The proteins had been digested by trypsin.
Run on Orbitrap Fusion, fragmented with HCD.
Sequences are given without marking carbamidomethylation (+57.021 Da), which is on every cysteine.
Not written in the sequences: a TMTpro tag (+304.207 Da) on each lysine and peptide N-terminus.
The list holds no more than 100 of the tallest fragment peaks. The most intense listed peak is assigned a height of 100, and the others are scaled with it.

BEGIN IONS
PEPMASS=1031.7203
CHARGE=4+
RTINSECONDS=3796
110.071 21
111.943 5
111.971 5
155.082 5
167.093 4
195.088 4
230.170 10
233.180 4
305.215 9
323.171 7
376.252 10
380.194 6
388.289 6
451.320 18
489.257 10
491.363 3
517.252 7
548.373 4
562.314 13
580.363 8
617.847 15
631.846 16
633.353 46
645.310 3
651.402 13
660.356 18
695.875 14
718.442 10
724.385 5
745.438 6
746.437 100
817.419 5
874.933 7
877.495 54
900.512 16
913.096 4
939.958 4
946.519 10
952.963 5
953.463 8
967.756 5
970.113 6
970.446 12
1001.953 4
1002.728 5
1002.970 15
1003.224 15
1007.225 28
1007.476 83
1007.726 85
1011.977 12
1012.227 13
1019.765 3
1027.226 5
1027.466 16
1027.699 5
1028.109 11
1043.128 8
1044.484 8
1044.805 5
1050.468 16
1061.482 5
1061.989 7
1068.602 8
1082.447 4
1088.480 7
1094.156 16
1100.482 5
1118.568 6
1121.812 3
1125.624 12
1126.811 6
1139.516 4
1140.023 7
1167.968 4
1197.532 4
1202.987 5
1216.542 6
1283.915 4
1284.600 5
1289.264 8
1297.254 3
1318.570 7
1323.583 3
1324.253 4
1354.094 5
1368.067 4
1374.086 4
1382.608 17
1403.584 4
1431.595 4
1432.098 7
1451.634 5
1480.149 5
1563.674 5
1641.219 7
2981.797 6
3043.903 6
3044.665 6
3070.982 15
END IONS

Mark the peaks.
mz,ion
451.320,y1
580.363,y2
651.402,y3
877.495,y5
1216.542,y8
1001.953,y15++
1431.595,y24++
1126.811,y30+++
376.252,b1
562.314,b3
633.353,b4
746.437,b5
900.512,b7
1068.602,b9
1125.624,b10
631.846,b11++
660.356,b12++
695.875,b13++
724.385,b14++
817.419,b16++
874.933,b17++
1061.482,b20++
970.113,b27+++
1027.466,b29+++
946.519,y6-H3PO4
1118.568,y8-H3PO4
952.963,y15-H3PO4++
1050.468,y16-H2O++
1139.516,y18-H3PO4++
1318.570,y22-H3PO4++
1354.094,y23-H3PO4++
1382.608,y24-H3PO4++
718.442,a5
1007.225,p-H3PO4++++
1027.226,p-H2O++++
155.082,PG internal
167.093,GH-CO internal
195.088,GH internal
323.171,PGPA internal
380.194,PGPAG internal
517.252,PGPAGH internal
110.071,Imm-H
305.215,cleaved tag
953.463,y15-H3PO4++ 13C
970.446,b27+++ 13C
1007.476,p-H3PO4++++ 13C
1007.726,p-H3PO4++++ 13C2
1061.989,b20++ 13C
1140.023,y18-H3PO4++ 13C
1432.098,y24++ 13C

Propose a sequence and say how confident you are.
AGEALPGPAGHGAGGEDEEDEELSRGDGDS[Phospho]PEAEK
Match probability: 99%
Alternatives: none

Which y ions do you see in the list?
y1, y2, y3, y5, y8, y15, y24 and y30.

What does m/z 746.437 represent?
The ion b5 accounts for m/z 746.437: the first 5 residues (AGEAL), charge 1+.

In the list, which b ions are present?
b1, b3, b4, b5, b7, b9, b10, b11, b12, b13, b14, b16, b17, b20, b27 and b29.